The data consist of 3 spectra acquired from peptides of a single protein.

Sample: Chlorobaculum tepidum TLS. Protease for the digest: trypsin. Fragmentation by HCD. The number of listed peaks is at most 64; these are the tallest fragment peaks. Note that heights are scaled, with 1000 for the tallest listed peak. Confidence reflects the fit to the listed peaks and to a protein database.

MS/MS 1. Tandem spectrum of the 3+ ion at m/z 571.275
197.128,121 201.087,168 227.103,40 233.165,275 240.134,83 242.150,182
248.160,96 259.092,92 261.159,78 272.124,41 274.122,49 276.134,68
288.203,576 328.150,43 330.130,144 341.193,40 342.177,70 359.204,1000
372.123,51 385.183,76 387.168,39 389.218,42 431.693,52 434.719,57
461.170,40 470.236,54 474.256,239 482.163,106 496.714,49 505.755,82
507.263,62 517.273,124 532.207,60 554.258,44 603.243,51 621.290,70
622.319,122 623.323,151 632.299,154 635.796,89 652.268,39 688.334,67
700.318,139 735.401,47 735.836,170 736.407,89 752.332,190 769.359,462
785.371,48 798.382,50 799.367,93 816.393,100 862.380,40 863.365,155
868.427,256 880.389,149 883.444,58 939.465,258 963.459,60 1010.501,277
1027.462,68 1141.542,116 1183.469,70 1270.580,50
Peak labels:
201.087 → int AE
242.150 → b(3)
259.092 → int EE
274.122 → int MAA
288.203 → y(2)
330.130 → int AEE
385.183 → y(6)++
434.719 → y(7)++
461.170 → int AEEM
470.236 → y(8)++
482.163 → int HDND
505.755 → y(9)++
517.273 → y(4)
632.299 → y(5)
635.796 → y(11)++
700.318 → y(12)++
735.836 → y(13)++
752.332 → y(6)-NH3
769.359 → y(6)
785.371 → y(14)++
868.427 → y(7)
939.465 → y(8)
1010.501 → y(9)
1141.542 → y(10)
1270.580 → y(11)
Best hit: AAVAEEMAAVHDNDLR
Reliability: secure
Further peaks fit a co-eluting peptide: IFQMM[Oxidation]PETK, charge 2, m/z 570.78; its peaks: y(2) 248.160, b(2) 261.159, b(3) 389.218, y(4) 474.256, y(5) 621.290, y(7) 880.389, y(8) 1027.462

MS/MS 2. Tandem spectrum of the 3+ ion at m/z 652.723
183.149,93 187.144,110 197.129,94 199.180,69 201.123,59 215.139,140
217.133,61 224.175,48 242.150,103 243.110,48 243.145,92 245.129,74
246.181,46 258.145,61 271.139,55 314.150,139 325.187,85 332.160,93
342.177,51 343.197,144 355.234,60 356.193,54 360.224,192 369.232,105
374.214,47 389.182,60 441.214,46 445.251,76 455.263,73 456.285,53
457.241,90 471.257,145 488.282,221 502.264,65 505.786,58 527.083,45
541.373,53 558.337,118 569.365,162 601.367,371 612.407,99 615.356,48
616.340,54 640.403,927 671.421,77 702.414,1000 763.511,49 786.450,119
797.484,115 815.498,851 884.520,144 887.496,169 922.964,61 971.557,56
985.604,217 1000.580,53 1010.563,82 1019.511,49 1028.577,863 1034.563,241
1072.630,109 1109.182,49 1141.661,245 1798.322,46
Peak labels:
187.144 → int LT-CO
197.129 → int LT-H2O
215.139 → int LT
217.133 → int PF-CO
224.175 → b(2)-H2O
242.150 → int LQ
243.110 → int QN
245.129 → int PF
246.181 → y(2)
258.145 → int SGI
314.150 → int PFS-H2O
332.160 → int PFS
342.177 → int QNV
343.197 → y(3)-NH3
356.193 → int LQN
360.224 → y(3)
369.232 → b(7)++
389.182 → int PFSG
455.263 → int LQNV
456.285 → y(8)-NH3++
457.241 → int TLQN
471.257 → y(4)-NH3
488.282 → y(4)
502.264 → int PFSGI
505.786 → b(10)-H2O++
541.373 → a(5)
569.365 → b(5)
601.367 → y(5)
612.407 → a(6)
640.403 → b(6)
702.414 → y(6)
797.484 → y(7)-H2O
815.498 → y(7)
884.520 → b(8)
971.557 → b(9)
985.604 → y(9)
1000.580 → a(10)
1010.563 → b(10)-H2O
1028.577 → b(10)
1072.630 → y(10)
1141.661 → b(11)
Best hit: KLEVVAPFSGILTLQNVK
Reliability: secure

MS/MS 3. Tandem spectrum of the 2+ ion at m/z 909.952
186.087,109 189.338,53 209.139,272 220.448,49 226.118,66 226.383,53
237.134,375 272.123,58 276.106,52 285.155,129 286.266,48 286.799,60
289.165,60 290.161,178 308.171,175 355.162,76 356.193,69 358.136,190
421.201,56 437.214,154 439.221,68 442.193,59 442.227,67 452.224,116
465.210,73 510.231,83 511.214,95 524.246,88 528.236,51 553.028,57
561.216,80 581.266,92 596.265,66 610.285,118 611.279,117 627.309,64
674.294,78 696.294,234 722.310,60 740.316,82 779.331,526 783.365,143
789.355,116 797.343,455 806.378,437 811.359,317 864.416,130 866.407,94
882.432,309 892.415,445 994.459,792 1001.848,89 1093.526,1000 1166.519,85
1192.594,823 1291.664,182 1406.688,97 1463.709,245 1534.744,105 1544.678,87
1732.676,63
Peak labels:
186.087 → int NA
226.118 → int PQ
272.123 → int GDV
285.155 → b(3)
355.162 → int PQE
356.193 → b(4)
358.136 → int NAGD
442.193 → int SPQE
452.224 → y(3)
510.231 → b(6)-H2O
511.214 → b(6)-NH3
528.236 → b(6)
581.266 → y(4)
610.285 → b(7)-NH3
627.309 → b(7)
789.355 → y(6)-NH3
806.378 → y(6)
994.459 → y(8)
1093.526 → y(9)
1192.594 → y(10)
1291.664 → y(11)
1406.688 → y(12)
1463.709 → y(13)
1534.744 → y(14)
Best hit: GLNAGDVVVTSPQENYR
Reliability: secure

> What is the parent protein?
Membrane fusion protein, putative (CT0464, Q8KF67).

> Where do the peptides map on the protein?
AAVAEEMAAVHDNDLR (105-120), KLEVVAPFSGILTLQNVK (168-185), GLNAGDVVVTSPQENYR (331-347).

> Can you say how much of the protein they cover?
14% of the protein: 51 of 363 residues.